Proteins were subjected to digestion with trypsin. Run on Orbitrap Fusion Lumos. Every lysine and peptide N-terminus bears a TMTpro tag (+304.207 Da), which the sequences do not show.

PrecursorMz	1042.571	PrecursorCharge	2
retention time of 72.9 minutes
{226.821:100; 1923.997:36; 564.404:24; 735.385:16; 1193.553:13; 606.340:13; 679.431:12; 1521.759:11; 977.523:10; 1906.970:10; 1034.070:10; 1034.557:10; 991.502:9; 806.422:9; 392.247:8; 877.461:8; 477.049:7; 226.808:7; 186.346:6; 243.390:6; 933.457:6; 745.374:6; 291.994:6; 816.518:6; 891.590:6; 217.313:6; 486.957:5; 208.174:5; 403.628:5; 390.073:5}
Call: SVDEAANSDIVDKL
Assignment confidence: very strong
Close rivals: none found
Modifications: only the fixed ones
Chemical formula: C77[13C]14H152N18[15N]4O32
Theoretical neutral mass: 2083.1294 Da
Share of listed intensity explained: 31%
Observed mass: 2083.127 Da
Termini: one end was not made by the enzyme
Peak identities:
* 564.404 = y2
* 679.431 = y3
* 891.590 = y5
* 392.247 = b1
* 606.340 = b3
* 735.385 = b4
* 806.422 = b5
* 877.461 = b6
* 991.502 = b7
* 1193.553 = b9